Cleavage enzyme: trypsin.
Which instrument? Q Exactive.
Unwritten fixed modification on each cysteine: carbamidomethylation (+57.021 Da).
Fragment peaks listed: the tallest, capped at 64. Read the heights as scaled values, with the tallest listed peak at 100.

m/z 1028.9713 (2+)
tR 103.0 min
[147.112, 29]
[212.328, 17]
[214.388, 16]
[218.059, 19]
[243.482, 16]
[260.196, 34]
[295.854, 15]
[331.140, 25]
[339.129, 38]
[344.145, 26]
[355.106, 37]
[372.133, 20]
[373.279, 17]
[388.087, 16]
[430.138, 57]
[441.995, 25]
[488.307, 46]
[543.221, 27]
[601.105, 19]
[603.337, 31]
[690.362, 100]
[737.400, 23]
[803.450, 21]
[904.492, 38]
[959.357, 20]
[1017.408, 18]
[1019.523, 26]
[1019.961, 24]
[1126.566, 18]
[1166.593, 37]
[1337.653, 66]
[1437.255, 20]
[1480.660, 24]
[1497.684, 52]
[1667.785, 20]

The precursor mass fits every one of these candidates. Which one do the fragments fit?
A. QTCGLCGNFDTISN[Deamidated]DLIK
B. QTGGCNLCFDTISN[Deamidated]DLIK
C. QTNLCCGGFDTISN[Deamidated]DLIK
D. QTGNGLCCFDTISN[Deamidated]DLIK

Answer: A (QTCGLCGNFDTISN[Deamidated]DLIK).

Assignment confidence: secure
Peak assignments: 147.112 (y1), 260.196 (y2), 373.279 (y3), 488.307 (y4), 603.337 (y5), 690.362 (y6), 803.450 (y7), 904.492 (y8), 1019.523 (y9), 1166.593 (y10), 1337.653 (y12), 1497.684 (y13), 1667.785 (y15), 1480.660 (y13-NH3), 372.133 (b3-H2O), 430.138 (b4-NH3), 543.221 (b5-NH3), 1019.961 (precursor-H2O^2), 218.059 (internal-CG), 331.140 (internal-CGL), 344.145 (internal-N[Deamidated]DL)